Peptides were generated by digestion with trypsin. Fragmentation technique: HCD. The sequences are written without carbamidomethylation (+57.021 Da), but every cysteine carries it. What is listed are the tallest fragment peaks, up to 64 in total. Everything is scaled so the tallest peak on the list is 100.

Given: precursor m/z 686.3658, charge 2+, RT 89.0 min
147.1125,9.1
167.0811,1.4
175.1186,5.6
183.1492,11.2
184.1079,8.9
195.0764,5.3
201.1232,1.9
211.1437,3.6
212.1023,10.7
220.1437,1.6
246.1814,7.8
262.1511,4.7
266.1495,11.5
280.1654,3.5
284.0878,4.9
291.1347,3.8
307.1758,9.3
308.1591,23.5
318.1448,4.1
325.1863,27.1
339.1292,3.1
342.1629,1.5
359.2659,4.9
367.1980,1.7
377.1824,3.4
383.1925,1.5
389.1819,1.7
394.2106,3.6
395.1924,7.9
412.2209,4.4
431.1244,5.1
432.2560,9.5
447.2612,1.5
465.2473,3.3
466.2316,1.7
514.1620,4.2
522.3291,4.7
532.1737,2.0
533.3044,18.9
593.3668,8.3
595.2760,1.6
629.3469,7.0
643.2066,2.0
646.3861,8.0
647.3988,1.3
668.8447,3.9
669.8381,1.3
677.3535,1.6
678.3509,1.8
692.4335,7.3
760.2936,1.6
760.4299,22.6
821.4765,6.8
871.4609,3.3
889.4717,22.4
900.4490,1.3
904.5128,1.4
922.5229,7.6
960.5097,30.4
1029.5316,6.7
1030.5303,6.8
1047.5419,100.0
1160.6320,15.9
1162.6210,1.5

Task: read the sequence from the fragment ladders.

Neutral precursor mass: 1370.717 Da, from m/z 686.3658 at charge 2+.

y series, C-terminal end first, starting from the mass of water plus a proton (19.018):
y1 175.1186: +156.1008 = R
y2 262.1511: +87.0325 = S
y4 432.2560: +170.1049 = a gap that may be A + V, or G + L/I (this step gives no order)
y5 533.3044: +101.0484 = T
y6 646.3861: +113.0817 = L/I
y7 760.4299: +114.0438 = N
y8 889.4717: +129.0418 = E
y9 960.5097: +71.0380 = A
y10 1047.5419: +87.0322 = S
y11 1160.6320: +113.0901 = L/I
Difference between MH+ and the last y ion: 211.09 = a gap that may be N + P (this step gives no order)

b ladder, read from the N-terminal end, beginning with a proton (1.007):
b2 212.1023: +211.0950 = a gap that may be N + P (this step gives no order)
b3 325.1863: +113.0840 = L/I
b4 412.2209: +87.0346 = S

Combined: <gap 211.0950>LSAENLT<gap 170.1049>SR. These steps give only the mass of each gap. L is written for L/I.

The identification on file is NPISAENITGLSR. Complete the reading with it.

211.0950: NP, 211.096 by calculation
170.1049: GL, 170.106 by calculation
The whole peptide comes to 1370.715 Da, against 1370.717 measured.

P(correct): 99%
Assignments: 175.1186 -> y1 | 262.1511 -> y2 | 432.2560 -> y4 | 533.3044 -> y5 | 646.3861 -> y6 | 760.4299 -> y7 | 889.4717 -> y8 | 960.5097 -> y9 | 1047.5419 -> y10 | 1160.6320 -> y11 | 629.3469 -> y12++ | 212.1023 -> b2 | 325.1863 -> b3 | 412.2209 -> b4 | 871.4609 -> y8-H2O | 1029.5316 -> y10-H2O | 195.0764 -> b2-NH3 | 307.1758 -> b3-H2O | 308.1591 -> b3-NH3 | 394.2106 -> b4-H2O | 395.1924 -> b4-NH3 | 465.2473 -> b5-H2O | 466.2316 -> b5-NH3 | 595.2760 -> b6-NH3 | 184.1079 -> a2 | 677.3535 -> precursor-H2O++ | 183.1492 -> internal PI-CO | 201.1232 -> internal IS | 211.1437 -> internal PI | 1030.5303 -> y10-H2O isotope